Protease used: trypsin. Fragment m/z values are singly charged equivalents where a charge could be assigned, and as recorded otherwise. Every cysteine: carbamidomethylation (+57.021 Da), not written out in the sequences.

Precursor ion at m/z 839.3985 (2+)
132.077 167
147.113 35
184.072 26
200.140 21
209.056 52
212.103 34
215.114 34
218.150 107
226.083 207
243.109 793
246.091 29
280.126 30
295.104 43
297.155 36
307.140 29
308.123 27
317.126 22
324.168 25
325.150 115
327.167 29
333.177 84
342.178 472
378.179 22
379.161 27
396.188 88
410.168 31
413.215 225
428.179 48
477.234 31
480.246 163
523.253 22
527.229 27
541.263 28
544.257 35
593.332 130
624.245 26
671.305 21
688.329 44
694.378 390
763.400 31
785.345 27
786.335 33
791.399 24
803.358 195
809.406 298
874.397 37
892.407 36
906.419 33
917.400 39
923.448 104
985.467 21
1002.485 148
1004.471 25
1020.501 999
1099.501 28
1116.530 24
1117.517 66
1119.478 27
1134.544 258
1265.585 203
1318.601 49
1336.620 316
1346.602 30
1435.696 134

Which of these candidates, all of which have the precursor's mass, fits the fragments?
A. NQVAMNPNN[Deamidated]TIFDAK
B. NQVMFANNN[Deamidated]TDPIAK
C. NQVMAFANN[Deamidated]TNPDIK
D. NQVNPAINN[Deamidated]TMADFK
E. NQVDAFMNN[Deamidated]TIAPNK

A. In terms of matched b and y ions, the counts are 17 for A, 6 for B, 7 for C, 6 for D and 5 for E.

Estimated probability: 0.95
Annotated peaks:
- 147.113: y1+
- 200.140: y2-H2O+
- 212.103: int(NP)
- 215.114: a2+
- 218.150: y2+
- 226.083: b2-NH3+
- 243.109: b2+
- 246.091: int(MN)
- 317.126: int(AMN)
- 324.168: b3-H2O+
- 325.150: b3-NH3+
- 333.177: y3+
- 342.178: b3+
- 396.188: b4-NH3+
- 413.215: b4+
- 428.179: int(PNN[Deamidated]T)
- 477.234: int(N[Deamidated]TIF)
- 480.246: y4+
- 527.229: b5-NH3+
- 541.263: int(PNN[Deamidated]TI)
- 544.257: b5+
- 593.332: y5+
- 688.329: int(PNN[Deamidated]TIF)
- 694.378: y6+
- 791.399: y7-H2O+
- 809.406: y7+
- 906.419: y8-NH3+
- 923.448: y8+
- 1002.485: y9-H2O+
- 1020.501: y9+
- 1116.530: y10-H2O+
- 1117.517: y10-NH3+
- 1134.544: y10+
- 1265.585: y11+
- 1318.601: y12-H2O+
- 1336.620: y12+
- 1435.696: y13+